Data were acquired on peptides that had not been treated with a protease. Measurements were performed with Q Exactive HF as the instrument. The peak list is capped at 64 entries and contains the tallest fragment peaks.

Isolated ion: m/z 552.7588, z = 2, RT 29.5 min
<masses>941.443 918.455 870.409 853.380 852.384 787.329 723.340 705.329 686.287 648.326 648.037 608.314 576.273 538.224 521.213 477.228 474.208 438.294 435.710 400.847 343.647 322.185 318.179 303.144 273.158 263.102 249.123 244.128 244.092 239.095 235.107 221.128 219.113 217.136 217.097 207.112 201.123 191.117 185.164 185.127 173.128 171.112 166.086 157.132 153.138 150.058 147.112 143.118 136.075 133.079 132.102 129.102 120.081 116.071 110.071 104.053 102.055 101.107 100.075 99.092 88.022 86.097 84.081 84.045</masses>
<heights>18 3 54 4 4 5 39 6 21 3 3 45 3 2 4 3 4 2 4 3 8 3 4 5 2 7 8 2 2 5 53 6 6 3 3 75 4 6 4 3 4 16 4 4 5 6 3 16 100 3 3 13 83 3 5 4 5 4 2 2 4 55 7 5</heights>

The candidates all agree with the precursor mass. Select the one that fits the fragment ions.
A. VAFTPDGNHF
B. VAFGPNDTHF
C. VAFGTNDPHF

Choose A, VAFTPDGNHF. Totals of matched b and y ions: 8 for A, 5 for B and 6 for C.

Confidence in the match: 98%
Matched peaks: 166.09: y1 | 303.14: y2 | 474.21: y4 | 686.29: y6 | 343.65: y6^2 | 787.33: y7 | 171.11: b2 | 318.18: b3 | 143.12: a2 | 110.07: imm H | 120.08: imm F